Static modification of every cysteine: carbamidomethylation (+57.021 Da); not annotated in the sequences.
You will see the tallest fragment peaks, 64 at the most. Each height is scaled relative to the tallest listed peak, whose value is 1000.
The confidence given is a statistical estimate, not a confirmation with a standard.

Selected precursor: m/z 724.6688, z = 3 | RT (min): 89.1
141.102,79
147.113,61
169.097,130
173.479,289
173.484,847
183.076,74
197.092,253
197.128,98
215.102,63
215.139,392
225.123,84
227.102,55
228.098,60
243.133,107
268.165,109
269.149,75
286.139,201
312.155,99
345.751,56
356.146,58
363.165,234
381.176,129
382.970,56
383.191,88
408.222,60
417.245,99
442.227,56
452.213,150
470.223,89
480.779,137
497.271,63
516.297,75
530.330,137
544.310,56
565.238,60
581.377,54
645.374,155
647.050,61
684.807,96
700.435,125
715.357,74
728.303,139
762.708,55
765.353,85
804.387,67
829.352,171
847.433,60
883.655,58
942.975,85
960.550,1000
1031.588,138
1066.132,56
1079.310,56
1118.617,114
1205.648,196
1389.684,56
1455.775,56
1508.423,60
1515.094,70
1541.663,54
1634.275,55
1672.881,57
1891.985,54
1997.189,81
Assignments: y4+ 565.238, y5+ 728.303, y6+ 829.352, y11++ 684.807, b8+ 804.387, y5-NH3++ 356.146, y6-CH4SO+ 765.353, b3-NH3+ 312.155, b4-NH3+ 383.191
First choice: LSQAAADFPEEALTYQDM[Oxidation]R
Confidence: low, 60%

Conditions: The sample analysed here came from Chlamydomonas reinhardtii. Sample conditions: material: soluble secretome of mating gametes; extract: SDS-PAGE gel slice, tryptic digest. Proteins were subjected to digestion with trypsin. Tandem mass spectra were obtained on Orbitrap Fusion by means of HCD fragmentation.